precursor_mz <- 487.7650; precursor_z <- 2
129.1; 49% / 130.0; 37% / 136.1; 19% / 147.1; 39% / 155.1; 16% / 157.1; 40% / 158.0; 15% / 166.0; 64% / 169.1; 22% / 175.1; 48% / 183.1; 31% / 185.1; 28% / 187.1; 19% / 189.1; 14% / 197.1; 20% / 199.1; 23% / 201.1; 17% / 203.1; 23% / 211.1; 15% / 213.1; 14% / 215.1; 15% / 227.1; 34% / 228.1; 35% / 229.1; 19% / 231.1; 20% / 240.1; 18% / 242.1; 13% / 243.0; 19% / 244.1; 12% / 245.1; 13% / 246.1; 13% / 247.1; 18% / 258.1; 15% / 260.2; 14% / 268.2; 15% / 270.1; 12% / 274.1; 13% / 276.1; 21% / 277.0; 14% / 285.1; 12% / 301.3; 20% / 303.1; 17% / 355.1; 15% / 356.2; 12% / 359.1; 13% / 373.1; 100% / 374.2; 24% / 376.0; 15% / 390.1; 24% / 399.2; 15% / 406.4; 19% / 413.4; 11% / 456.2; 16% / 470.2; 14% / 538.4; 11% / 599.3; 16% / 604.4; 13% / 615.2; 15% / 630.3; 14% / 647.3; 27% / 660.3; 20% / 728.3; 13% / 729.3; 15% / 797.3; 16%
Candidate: VM[Oxidation]ELLPEK (confidence 0.99)
Modifications: oxidation on M2
Calculated mass: 973.5154 Da
Mass error: +0.0 ppm
Share of listed intensity explained: 23%
Bonds covered: 5 of 7
Species: Rattus norvegicus
Peaks accounted for: y1-H2O 129.1, y1 147.1, b2 247.1, y2-H2O 258.1, y2 276.1, y3 373.1, y3 13C 374.2, b3 376.0, y5 599.3, y6 728.3

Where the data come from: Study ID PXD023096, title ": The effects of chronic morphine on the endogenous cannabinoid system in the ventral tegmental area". The sample is from Rattus norvegicus. Experimental condition: strain: Sprague Dawley; material: ventral tegmental area tissue; extract: RIPA lysate, SDS-PAGE in-gel trypsin digest. The spectra were recorded on Orbitrap Fusion Lumos. Fragment masses are of low resolution, good to about 0.5 m/z.